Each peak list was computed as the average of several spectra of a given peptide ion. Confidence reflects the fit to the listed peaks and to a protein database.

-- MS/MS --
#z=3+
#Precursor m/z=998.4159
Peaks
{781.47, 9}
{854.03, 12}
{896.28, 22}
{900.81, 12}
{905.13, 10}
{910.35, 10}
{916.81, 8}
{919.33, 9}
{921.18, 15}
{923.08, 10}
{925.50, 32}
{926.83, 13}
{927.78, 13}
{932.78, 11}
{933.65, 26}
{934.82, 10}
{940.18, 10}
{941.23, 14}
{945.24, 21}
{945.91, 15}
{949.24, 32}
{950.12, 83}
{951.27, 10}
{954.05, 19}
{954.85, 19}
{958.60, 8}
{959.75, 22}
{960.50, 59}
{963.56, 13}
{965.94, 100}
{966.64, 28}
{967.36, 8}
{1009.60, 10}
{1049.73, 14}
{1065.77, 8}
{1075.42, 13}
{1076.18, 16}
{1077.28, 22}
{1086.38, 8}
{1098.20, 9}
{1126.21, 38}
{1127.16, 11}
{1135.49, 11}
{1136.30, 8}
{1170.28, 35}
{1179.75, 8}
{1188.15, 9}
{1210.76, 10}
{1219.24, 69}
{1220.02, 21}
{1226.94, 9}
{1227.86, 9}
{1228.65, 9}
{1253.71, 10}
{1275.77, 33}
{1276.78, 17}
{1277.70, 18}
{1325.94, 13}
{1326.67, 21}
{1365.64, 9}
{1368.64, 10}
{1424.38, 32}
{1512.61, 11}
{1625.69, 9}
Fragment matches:
781.47: y6
896.28: y7
1009.60: y8
1368.64: y11
1126.21: y18^2
1135.49: b10
1365.64: b12
1512.61: b13
1625.69: b14
1049.73: b18^2
1424.38: b24^2
1136.30: b10 iso1
Best candidate: NLGLDNDDYDDDFIDDELDYEDNLK (confidence 0.90)
Mods: none | Calculated monoisotopic mass: 2992.2258 Da | Intensity explained: 15% | Backbone bonds with an ion: 9 of 24 | Order not shown by the fragments: N1-D7, D8-D10, D15-E17, Y20-L24

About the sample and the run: Organism(s): Plasmodium falciparum. Fragmentation technique: CID. Expect fragment mass errors of up to 0.5 m/z.